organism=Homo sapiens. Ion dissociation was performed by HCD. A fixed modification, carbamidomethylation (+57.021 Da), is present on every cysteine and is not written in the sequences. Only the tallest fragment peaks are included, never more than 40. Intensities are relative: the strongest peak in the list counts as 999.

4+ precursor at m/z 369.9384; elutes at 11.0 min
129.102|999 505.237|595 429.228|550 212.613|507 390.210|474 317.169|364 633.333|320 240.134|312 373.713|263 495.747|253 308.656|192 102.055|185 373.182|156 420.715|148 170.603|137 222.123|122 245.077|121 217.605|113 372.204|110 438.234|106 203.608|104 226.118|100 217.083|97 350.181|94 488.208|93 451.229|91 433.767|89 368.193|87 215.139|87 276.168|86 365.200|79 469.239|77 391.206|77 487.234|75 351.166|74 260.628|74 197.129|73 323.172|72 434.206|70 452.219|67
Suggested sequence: EKQTDEIKDTRN
P(correct): 99%
Modifications: none
Molecular formula: C59H101N19O25
Theoretical neutral mass: 1475.7216 Da
Mass error: +2.0 ppm
Cleavages seen: 6 of 11
Precursor neutral mass: 1475.724 Da
Residues whose order the peaks leave open: E1-T4, T10-N12
Assigned peaks: 102.055 (a1), 217.083 (internal TD), 240.134 (b2-H2O), 245.077 (internal DE), 308.656 (y5-NH3 2+), 317.169 (y5 2+), 365.200 (y6-NH3 2+), 368.193 (b3-H2O), 372.204 (y3-H2O), 373.182 (y3-NH3), 373.713 (y6 2+), 390.210 (y3), 429.228 (y7-H2O 2+), 438.234 (y7 2+), 469.239 (b4-H2O), 488.208 (y4-NH3), 495.747 (y8 2+), 505.237 (y4), 633.333 (y5)